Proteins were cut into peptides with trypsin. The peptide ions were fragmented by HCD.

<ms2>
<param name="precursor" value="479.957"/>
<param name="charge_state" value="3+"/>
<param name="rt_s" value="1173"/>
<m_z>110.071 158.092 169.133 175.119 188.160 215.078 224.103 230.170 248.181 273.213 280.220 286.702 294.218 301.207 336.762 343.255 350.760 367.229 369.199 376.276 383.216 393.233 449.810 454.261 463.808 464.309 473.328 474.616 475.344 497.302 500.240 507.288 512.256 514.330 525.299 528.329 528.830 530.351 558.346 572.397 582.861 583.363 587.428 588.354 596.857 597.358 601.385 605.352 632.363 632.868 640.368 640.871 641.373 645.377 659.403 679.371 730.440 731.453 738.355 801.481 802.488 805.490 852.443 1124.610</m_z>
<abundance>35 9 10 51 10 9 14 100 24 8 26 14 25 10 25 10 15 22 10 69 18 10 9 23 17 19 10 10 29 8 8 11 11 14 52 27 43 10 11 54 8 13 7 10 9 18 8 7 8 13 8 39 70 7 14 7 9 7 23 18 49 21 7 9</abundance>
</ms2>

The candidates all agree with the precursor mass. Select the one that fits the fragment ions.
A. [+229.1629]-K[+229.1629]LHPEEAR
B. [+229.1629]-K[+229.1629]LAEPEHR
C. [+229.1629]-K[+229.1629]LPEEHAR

Best fit: C

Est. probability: 0.99
Matched peaks: immonium H 110.071 | y1-NH3 158.092 | y1 175.119 | tag ion 230.170 | b1(2+) 294.218 | b2(2+) 350.760 | y3 383.216 | b4(2+) 463.808 | b4(2+)+i 464.309 | y4 512.256 | b5(2+) 528.329 | b1 587.428 | b6(2+) 596.857 | y6 738.355